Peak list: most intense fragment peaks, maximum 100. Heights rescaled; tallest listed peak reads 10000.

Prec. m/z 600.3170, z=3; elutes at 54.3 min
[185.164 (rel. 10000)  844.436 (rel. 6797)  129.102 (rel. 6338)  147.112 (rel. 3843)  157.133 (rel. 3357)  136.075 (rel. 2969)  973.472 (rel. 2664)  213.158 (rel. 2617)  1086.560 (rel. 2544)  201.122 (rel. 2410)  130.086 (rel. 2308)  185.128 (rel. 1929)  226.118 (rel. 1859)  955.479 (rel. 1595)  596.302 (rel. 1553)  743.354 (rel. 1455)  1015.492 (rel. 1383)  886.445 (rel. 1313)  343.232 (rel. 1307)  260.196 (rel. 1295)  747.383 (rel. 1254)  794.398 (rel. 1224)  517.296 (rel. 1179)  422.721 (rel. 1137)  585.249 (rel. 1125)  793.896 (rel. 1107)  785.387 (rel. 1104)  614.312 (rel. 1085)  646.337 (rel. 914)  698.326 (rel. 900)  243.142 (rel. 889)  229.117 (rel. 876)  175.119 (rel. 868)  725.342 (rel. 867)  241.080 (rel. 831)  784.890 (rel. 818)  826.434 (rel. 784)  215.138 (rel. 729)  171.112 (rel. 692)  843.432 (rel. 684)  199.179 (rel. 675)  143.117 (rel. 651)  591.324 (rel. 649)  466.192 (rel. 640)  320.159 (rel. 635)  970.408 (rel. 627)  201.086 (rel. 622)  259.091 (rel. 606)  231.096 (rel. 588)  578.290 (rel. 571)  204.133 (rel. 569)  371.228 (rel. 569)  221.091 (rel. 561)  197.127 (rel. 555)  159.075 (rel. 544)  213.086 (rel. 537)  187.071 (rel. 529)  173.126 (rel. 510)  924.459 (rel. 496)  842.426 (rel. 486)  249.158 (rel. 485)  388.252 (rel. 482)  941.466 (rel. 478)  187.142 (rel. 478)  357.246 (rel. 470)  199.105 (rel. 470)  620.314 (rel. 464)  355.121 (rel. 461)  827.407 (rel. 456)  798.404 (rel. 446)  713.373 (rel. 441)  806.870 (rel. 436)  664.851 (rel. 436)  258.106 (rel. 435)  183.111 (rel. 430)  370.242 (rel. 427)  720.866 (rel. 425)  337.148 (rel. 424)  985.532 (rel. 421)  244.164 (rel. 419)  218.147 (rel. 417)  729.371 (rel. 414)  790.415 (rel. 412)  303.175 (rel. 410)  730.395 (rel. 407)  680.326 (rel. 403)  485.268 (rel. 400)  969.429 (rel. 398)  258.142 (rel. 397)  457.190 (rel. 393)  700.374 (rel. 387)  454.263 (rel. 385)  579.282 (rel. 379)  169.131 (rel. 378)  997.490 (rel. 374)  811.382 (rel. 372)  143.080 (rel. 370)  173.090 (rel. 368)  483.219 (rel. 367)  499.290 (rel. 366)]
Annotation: no assignments
Candidate: unknown
Measured neutral mass: 1797.929 Da

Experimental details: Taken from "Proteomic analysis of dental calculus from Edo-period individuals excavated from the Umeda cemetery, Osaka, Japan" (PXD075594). Experimental condition: organism: Homo sapiens; material: dental calculus (archaeological). The digest was prepared with trypsin. The mass spectrometer used was Q Exactive Plus, with HCD as the fragmentation method.